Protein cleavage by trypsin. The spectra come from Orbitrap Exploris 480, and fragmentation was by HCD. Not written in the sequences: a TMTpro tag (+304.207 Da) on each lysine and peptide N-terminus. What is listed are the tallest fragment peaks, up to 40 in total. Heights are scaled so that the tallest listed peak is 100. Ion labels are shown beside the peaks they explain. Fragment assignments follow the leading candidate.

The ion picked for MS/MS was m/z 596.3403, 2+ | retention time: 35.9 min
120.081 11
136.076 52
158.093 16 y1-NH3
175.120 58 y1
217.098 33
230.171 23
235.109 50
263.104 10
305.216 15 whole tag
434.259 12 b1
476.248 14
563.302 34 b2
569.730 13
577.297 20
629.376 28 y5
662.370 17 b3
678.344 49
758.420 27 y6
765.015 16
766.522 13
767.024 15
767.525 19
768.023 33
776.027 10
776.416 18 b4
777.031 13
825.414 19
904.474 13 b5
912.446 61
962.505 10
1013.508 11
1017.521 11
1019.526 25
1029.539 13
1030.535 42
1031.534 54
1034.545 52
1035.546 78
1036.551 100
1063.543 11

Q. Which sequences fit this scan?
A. EEVNQLR [0.99]

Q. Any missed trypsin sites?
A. Missed cleavages: none.

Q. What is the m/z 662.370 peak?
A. Identity of m/z 662.370: b3 - the first 3 residues (EEV), charge 1+.